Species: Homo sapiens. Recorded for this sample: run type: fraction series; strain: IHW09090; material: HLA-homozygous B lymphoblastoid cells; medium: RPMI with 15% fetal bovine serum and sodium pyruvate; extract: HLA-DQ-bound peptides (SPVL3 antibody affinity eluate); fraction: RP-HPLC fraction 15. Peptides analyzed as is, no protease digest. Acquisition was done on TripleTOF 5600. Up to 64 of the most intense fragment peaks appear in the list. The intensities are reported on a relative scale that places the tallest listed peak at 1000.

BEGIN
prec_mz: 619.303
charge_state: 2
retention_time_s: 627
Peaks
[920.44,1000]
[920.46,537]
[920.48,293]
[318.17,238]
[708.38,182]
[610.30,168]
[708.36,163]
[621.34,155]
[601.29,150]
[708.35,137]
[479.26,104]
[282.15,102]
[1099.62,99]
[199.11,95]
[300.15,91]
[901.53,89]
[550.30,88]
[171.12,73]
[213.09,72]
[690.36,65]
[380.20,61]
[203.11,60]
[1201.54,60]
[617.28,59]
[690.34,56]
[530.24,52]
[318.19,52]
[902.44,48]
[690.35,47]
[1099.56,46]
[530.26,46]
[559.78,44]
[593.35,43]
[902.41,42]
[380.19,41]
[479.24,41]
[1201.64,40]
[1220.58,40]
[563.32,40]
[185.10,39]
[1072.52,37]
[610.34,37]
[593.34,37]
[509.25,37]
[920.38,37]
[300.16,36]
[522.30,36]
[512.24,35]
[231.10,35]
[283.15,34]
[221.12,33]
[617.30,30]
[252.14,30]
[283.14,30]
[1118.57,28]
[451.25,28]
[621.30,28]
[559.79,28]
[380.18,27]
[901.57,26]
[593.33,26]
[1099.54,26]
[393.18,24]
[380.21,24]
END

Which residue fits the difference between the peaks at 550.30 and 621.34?
Measured gap 71.04 versus residue mass 71.04: a match to alanine (A).

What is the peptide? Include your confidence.
1. PPGQVAASPDPTT, probability 0.99

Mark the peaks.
[(199.11, "internal-PT"), (203.11, "y2-H2O"), (221.12, "y2"), (252.14, "b3"), (283.14, "internal-PGQ"), (300.15, "y3-H2O"), (318.17, "y3"), (380.19, "b4"), (479.26, "b5"), (512.24, "y5-H2O"), (522.30, "a6"), (530.24, "y5"), (550.30, "b6"), (593.34, "a7"), (610.30, "precursor-H2O++"), (617.28, "y6"), (621.34, "b7"), (690.35, "b8-H2O"), (708.36, "b8"), (902.44, "b10-H2O"), (920.44, "b10"), (1118.57, "b12")]

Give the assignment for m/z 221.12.
The ion y2 gives the peak at m/z 221.12; it corresponds to the last 2 residues (TT), charge 1+.

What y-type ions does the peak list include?
y2, y3, y5 and y6.

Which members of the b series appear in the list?
b3, b4, b5, b6, b7, b8, b10 and b12.